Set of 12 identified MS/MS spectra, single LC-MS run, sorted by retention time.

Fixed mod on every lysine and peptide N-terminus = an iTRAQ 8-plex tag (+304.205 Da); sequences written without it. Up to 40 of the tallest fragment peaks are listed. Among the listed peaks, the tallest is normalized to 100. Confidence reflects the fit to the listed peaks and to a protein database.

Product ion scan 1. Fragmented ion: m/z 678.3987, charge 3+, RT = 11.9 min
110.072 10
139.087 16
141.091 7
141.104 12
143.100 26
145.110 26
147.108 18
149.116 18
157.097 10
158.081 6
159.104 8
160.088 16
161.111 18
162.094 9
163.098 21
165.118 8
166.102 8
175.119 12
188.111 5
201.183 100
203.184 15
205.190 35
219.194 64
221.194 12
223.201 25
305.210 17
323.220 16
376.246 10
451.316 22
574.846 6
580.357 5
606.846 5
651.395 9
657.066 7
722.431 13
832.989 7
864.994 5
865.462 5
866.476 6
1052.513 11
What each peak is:
y1 451.316
y2 580.357
y3 651.395
y4 722.431
b1 376.246
b6²⁺ 606.846
precursor-CH4SO³⁺ 657.066
whole tag 305.210
Possible identities: {"AKEGM(+15.99)AVAAEK": 0.90}
Order taken from the database: K2-A6

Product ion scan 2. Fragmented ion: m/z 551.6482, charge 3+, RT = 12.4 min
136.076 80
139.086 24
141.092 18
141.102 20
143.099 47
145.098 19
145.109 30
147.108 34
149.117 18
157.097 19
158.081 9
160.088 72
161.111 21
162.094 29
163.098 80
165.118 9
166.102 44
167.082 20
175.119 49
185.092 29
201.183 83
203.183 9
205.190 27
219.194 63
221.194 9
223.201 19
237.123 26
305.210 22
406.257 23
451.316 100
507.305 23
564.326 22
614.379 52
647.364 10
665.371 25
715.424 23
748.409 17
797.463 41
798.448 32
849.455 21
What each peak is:
y1 451.316
y2 614.379
y3 715.424
b1 406.257
b2 507.305
b3 564.326
b4 665.371
b4-H2O 647.364
b5-H2O 748.409
b6-H2O 849.455
imm. Y 136.076
whole tag 305.210
Possible identities: {"TTGTTTATYK": 0.99}
Source protein: Lamin B1 (A0A3Q1GBL5)
Residues: 474-483
Order taken from the database: T5-A7

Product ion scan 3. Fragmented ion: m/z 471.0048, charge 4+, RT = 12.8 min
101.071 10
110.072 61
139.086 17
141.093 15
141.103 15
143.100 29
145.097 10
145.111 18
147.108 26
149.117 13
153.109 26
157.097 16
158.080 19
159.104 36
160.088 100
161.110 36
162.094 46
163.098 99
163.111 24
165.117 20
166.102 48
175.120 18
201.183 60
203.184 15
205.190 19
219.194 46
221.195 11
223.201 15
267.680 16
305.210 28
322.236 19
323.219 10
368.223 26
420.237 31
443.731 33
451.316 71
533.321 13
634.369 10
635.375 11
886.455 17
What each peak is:
y1 451.316
b1 420.237
b2 533.321
b3 634.369
b5 886.455
b5²⁺ 443.731
imm. H 110.072
whole tag 305.210
Possible identities: {"DITHDPATGAM(+15.99)K": 0.90}
Source protein: Cellular retinoic acid-binding protein 1 (A0A3Q1F4S7)
Residues: 43-54
Order taken from the database: H4-D5, P6-M11

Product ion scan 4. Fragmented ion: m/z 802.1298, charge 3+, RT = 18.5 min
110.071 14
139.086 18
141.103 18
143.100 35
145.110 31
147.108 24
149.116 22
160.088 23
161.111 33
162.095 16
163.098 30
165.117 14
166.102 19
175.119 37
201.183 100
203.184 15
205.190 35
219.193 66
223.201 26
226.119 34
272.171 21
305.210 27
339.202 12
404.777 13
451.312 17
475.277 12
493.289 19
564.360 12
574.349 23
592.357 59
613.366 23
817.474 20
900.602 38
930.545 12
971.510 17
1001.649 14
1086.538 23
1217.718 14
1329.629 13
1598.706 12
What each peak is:
y1 175.119
y5 900.602
y6 1001.649
y8 1217.718
b2 493.289
b3 592.357
b5 817.474
b6 930.545
b2-H2O 475.277
b3-H2O 574.349
a3 564.360
int. PQI 339.202
Possible identities: {"TSVPQIQESETPPVKR": 0.99}
Order taken from the database: T1-S2, P4-Q5, Q7-E8, S9-E10, P12-K15

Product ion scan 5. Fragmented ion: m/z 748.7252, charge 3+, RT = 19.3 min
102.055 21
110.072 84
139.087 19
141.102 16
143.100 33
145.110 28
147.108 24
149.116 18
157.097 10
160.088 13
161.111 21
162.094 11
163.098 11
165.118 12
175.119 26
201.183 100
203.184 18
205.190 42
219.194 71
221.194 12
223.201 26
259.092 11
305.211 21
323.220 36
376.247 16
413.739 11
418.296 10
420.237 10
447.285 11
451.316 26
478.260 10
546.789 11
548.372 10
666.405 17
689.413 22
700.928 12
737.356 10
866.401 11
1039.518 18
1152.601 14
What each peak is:
y1 175.119
y5 666.405
y8 1039.518
y9 1152.601
b1 376.247
b2 447.285
b4 689.413
b5²⁺ 413.739
b6²⁺ 478.260
b7²⁺ 546.789
imm. E 102.055
imm. H 110.072
whole tag 305.211
Possible identities: {"AALEHEHLEEDIQHLR": 0.99}
Source protein: Neurofilament heavy (A0A3Q1EVI8)
Residues: 147-162
Order taken from the database: L3-E4, E9-D11, I12-L15

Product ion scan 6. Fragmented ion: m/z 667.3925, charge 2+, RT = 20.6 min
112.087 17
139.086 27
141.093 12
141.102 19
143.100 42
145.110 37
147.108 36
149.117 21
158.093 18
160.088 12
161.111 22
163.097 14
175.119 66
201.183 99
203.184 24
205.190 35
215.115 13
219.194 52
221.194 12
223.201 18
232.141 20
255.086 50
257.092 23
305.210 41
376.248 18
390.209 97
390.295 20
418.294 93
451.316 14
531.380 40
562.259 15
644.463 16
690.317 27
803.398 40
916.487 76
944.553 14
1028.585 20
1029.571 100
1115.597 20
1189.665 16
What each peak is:
y1 175.119
y2 232.141
y4 390.209
y6 562.259
y7 690.317
y8 803.398
y9 916.487
b1 418.294
b2 531.380
b3 644.463
y1-NH3 158.093
y2-NH3 215.115
imm. R-NH3 112.087
whole tag 305.210
Possible identities: {"LLIQGDSAGR": 0.99}
Order taken from the database: G5-D6, S7-A8

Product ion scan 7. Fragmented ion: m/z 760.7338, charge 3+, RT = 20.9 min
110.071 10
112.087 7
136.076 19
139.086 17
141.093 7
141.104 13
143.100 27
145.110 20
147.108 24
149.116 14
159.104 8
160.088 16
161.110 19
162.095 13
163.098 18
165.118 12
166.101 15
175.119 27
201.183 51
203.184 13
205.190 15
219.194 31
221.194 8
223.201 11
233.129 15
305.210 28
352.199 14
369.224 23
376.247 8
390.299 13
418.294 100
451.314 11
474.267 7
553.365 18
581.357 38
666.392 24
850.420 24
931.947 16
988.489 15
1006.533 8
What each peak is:
y1 175.119
y3 369.224
y6 666.392
y18²⁺ 850.420
y19²⁺ 931.947
b1 418.294
b2 581.357
y3-NH3 352.199
y10-NH3 1006.533
a1 390.299
a2 553.365
imm. R-NH3 112.087
imm. Y 136.076
whole tag 305.210
Possible identities: {"LYPYGGGGGMGSGRPVTPPR": 0.90}
Source protein: Serine/threonine-protein phosphatase (A0A3Q1GP76)
Residues: 303-322
Order taken from the database: P3-R14, P15-T17

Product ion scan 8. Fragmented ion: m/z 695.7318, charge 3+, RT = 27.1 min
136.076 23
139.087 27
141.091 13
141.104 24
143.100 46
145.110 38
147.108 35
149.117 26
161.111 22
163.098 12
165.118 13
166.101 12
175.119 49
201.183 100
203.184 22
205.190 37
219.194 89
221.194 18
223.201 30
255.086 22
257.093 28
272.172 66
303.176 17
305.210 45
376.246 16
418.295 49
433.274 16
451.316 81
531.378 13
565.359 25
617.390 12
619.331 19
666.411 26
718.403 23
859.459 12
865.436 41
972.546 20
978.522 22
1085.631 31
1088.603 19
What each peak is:
y1 451.316
y2 565.359
y3 666.411
b1 433.274
b3 619.331
b4 718.403
b5 865.436
b6 978.522
whole tag 305.210
Possible identities: {"QADVM(+15.99)IVAGTLTNK": 0.99}
Source protein: NADH dehydrogenase [ubiquinone] iron-sulfur protein 7, mitochondrial (A0A3Q1FQE1)
Residues: 122-135
Order taken from the database: A2-D3, V7-L11

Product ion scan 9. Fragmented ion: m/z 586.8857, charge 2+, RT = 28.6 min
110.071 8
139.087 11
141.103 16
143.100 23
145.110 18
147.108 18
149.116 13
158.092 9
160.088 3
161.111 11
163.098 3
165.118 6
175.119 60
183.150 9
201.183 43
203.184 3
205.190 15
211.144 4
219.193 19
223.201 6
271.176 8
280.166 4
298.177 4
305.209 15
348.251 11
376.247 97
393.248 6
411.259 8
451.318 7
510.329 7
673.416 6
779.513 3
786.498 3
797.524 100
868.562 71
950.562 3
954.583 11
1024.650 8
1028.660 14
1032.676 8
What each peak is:
y1 175.119
y7 797.524
b1 376.247
b4 673.416
b5 786.498
y1-NH3 158.092
y2-NH3 271.176
y7-H2O 779.513
a1 348.251
int. PI-CO 183.150
int. PI 211.144
int. PIS-H2O 280.166
int. PIS 298.177
int. PISL 411.259
int. PISLV 510.329
whole tag 305.209
Possible identities: {"APISLVLR": 0.98}
Order taken from the database: P2-S4, V6-L7

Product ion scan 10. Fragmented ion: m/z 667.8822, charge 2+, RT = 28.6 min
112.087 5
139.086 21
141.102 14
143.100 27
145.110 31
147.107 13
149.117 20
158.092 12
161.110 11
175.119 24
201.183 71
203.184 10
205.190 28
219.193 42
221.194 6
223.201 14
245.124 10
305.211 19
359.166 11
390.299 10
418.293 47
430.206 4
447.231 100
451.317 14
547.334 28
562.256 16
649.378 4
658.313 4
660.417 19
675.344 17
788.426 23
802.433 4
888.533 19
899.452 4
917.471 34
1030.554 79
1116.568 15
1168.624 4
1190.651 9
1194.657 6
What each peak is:
y1 175.119
y4 447.231
y5 562.256
y6 675.344
y7 788.426
y8 917.471
b1 418.293
b2 547.334
b3 660.417
b5 888.533
y1-NH3 158.092
y2-NH3 245.124
y3-NH3 359.166
y4-NH3 430.206
y6-NH3 658.313
y8-H2O 899.452
a1 390.299
imm. R-NH3 112.087
whole tag 305.211
Possible identities: {"LELLDANSR": 0.99}
Order taken from the database: A6-S8

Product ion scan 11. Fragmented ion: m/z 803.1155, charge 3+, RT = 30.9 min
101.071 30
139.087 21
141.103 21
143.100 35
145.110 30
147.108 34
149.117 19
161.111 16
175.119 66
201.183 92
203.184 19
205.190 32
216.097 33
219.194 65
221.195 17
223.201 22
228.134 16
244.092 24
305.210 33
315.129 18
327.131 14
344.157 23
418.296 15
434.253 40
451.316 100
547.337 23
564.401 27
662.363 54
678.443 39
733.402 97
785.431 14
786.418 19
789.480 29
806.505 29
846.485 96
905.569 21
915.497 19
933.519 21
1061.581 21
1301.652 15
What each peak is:
y1 451.316
y2 564.401
y3 678.443
y4 806.505
y5 905.569
b1 434.253
b2 547.337
b3 662.363
b4 733.402
b5 846.485
b6 933.519
b7 1061.581
y4-NH3 789.480
b6-H2O 915.497
int. SQ 216.097
int. VQ 228.134
int. SQQ 344.157
imm. Q 101.071
whole tag 305.210
Possible identities: {"EIDAISQQANGAVQNLK": 0.99}
Source protein: Apolipoprotein Eb (A0A3Q1F5C2)
Residues: 41-57
Order taken from the database: Q8-A12

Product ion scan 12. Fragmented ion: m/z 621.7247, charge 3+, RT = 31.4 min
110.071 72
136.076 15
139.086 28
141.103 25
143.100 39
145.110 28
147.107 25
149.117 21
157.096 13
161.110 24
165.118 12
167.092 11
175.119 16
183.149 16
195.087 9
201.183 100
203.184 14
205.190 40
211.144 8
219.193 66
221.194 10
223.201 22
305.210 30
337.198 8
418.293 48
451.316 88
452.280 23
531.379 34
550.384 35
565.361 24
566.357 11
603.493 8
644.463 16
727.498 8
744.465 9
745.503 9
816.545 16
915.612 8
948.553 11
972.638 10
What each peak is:
y1 451.316
y2 550.384
y4 744.465
y6 948.553
b1 418.293
b2 531.379
b3 644.463
b4 745.503
b5 816.545
b6 915.612
b7 972.638
b4-H2O 727.498
imm. H 110.071
whole tag 305.210
Possible identities: {"LLLTAVGFGHVK": 0.99}
Source protein: ubiquitinyl hydrolase 1 (A0A3Q1F548)
Residues: 710-721
Order taken from the database: G9-H10

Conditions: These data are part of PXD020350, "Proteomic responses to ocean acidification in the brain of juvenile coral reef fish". Source organism: Acanthochromis polyacanthus. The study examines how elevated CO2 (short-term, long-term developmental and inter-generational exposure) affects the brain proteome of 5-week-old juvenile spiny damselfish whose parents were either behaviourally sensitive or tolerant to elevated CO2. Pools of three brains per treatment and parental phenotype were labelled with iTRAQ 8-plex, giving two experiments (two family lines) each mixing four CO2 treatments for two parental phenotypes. Sample conditions: material: whole brain; time: juvenile, 5 weeks old; extract: protein, tryptic peptides, SCX fractionated; mixed channels: control and elevated CO2 (short-term, long-term, inter-generational) for sensitive and tolerant parental phenotypes. Digested with trypsin. What were the spectra measured on? Q Exactive HF.